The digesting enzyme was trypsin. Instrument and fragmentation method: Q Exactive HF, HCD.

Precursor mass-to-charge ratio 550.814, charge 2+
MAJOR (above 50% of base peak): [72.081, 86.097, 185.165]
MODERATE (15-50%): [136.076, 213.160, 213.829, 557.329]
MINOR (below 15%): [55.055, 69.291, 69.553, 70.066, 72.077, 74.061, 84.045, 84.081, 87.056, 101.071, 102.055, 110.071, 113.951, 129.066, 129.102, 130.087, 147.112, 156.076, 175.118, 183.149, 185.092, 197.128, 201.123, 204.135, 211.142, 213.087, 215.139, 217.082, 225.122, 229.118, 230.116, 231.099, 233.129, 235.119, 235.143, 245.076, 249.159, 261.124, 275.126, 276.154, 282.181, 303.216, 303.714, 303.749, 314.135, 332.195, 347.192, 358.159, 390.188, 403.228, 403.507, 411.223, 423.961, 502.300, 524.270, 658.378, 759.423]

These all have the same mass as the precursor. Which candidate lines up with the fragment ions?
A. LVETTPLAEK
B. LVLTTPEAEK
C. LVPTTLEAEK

A, LVETTPLAEK. Match counts for b and y ions: 7 for A, 4 for B and 4 for C.

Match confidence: 99%
Labelled peaks:
m/z 70.066: imm. P
m/z 72.081: imm. V
m/z 74.061: imm. T
m/z 84.045: imm. E-H2O
m/z 84.081: imm. K-NH3
m/z 86.097: imm. L/I
m/z 102.055: imm. E
m/z 129.102: y1-H2O
m/z 130.087: y1-NH3
m/z 147.112: y1
m/z 183.149: PL-CO internal
m/z 185.165: a2
m/z 201.123: VE-CO internal
m/z 211.142: PL internal
m/z 213.087: ET-H2O internal
m/z 213.160: b2
m/z 229.118: VE internal
m/z 231.099: ET internal
m/z 276.154: y2
m/z 282.181: PLA internal
m/z 347.192: y3
m/z 411.223: PLAE internal
m/z 557.329: y5
m/z 658.378: y6
m/z 759.423: y7